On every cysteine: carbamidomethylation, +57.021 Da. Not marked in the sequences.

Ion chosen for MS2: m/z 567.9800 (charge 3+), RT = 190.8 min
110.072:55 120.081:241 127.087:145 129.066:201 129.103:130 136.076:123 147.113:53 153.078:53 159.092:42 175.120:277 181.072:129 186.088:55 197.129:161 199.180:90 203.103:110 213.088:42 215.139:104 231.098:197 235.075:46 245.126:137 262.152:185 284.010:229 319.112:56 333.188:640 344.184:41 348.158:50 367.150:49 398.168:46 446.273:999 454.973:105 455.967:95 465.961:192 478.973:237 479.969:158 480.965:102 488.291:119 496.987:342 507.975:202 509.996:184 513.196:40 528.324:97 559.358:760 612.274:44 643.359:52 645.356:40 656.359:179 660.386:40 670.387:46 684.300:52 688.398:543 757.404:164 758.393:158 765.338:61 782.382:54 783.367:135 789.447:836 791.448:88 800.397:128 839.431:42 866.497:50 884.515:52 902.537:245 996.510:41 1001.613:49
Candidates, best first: {"(carb)-GAGTNEKVLTEIIASR": "good, 85%", "GAGTNEK(carb)VLTEIIASR": "speculative, 5%"}
Chemical formula: C71H124N22O26 | Precursor mass error: +7.3 ppm | Explained intensity: 58% | Bond coverage: 9 of 15 | Species: Homo sapiens
Fragment assignments (top candidate):
110.072 55 ?
120.081 241 ?
127.087 145 ?
129.066 201 internal AG
129.103 130 ?
136.076 123 ?
147.113 53 ?
153.078 53 ?
159.092 42 ?
175.120 277 y1
181.072 129 ?
186.088 55 ?
197.129 161 internal LT-H2O
199.180 90 ?
203.103 110 internal TE-CO
213.088 42 internal TE-H2O
215.139 104 internal LT
231.098 197 internal TE
235.075 46 ?
245.126 137 y2-NH3
262.152 185 y2
284.010 229 ?
319.112 56 ?
333.188 640 y3
344.184 41 internal LTE
348.158 50 ?
367.150 49 ?
398.168 46 ?
446.273 999 y4
454.973 105 ?
455.967 95 ?
465.961 192 ?
478.973 237 ?
479.969 158 ?
480.965 102 ?
488.291 119 ?
496.987 342 ?
507.975 202 ?
509.996 184 ?
513.196 40 ?
528.324 97 ?
559.358 760 y5
612.274 44 ?
643.359 52 ?
645.356 40 ?
656.359 179 ?
660.386 40 ?
670.387 46 y6-H2O
684.300 52 b7-NH3
688.398 543 y6
757.404 164 ?
758.393 158 ?
765.338 61 ?
782.382 54 b8-H2O
783.367 135 b8-NH3
789.447 836 y7
791.448 88 ?
800.397 128 b8
839.431 42 ?
866.497 50 ?
884.515 52 y8-H2O
902.537 245 y8
996.510 41 b10-H2O
1001.613 49 y9

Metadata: Sample species: Homo sapiens. Experimental condition: strain: HEK293T; material: cells; method: Q Exactive, data-dependent MS/MS. Proteins were subjected to digestion with trypsin. The technique used to fragment the peptides was HCD.